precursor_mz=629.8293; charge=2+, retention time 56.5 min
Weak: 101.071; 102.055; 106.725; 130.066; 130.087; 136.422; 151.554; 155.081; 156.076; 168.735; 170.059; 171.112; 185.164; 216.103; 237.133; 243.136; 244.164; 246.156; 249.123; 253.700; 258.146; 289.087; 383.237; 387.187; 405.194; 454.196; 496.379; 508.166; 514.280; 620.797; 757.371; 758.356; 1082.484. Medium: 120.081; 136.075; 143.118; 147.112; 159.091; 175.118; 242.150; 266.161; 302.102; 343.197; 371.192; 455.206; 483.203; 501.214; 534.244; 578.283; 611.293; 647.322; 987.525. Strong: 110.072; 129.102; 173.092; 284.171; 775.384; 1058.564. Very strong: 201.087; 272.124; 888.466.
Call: AEAVIQIEEEK
Reliability: 99%
Precursor error: -1.0 ppm | Explained intensity: 58% | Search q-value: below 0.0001 | Order not shown by the fragments: A1-E2
Labelled peaks: imm(Q) (101.071); imm(E) (102.055); y_1-H2O (129.102); y_1-NH3 (130.087); internal-AV-CO (143.118); y_1 (147.112); internal-AV (171.112); a_2 (173.092); b_2 (201.087); internal-IQ (242.150); internal-IE (243.136); y_2-H2O (258.146); b_3 (272.124); a_4 (343.197); b_4 (371.192); y_3-H2O (387.187); y_3 (405.194); y_4 (534.244); y_5 (647.322); y_6-H2O (757.371); y_6-NH3 (758.356); y_6 (775.384); y_7 (888.466); y_8 (987.525); y_9 (1058.564)

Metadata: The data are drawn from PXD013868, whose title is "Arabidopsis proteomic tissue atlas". The sample under study is from Arabidopsis thaliana. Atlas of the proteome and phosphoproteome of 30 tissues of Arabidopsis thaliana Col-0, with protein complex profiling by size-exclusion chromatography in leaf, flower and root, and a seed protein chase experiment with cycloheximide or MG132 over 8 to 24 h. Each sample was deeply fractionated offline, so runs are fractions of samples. Experimental condition: strain: Columbia-0; genotype: wild type. Enzymatic digestion was performed using trypsin. The instrument in this experiment was Q Exactive HF; ions were fragmented by HCD.